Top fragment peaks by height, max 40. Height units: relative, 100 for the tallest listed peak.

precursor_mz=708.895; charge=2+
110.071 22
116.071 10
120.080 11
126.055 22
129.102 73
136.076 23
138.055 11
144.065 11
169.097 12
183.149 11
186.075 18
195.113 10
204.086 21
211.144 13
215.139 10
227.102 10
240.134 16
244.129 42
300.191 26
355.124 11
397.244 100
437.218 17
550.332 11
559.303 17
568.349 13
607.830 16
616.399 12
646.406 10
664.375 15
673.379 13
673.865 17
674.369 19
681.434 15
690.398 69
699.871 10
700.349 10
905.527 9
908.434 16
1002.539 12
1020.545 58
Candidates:
1. [-17.0265]-QKSKILSHDPPLA (confident)
Chemical formula: C64H105N17O19; Monoisotopic mass: 1415.7773 Da; Explained intensity: 39%; Cleavages seen: 8 of 12; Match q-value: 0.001; From protein: Farnesyl pyrophosphate synthase (LOC103509305, A0A3Q0IYI5); Precursor neutral mass: 1415.775 Da; Residues whose order the peaks leave open: Q1-K2, S3-I5, S7-H8
Fragment annotation: {"397.244": "y4", "1020.545": "b9", "300.191": "y3", "110.071": "imm(H)", "559.303": "b10(2+)", "240.134": "b2", "607.830": "b11(2+)", "664.375": "b12(2+)", "681.434": "b6", "568.349": "b5", "1002.539": "b9-H2O", "550.332": "b5-H2O", "905.527": "b8"}

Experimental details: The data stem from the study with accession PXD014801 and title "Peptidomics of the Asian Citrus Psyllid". The sample analysed here came from Diaphorina citri. The peptides were measured without protease digestion. Recorded on Orbitrap Fusion Lumos.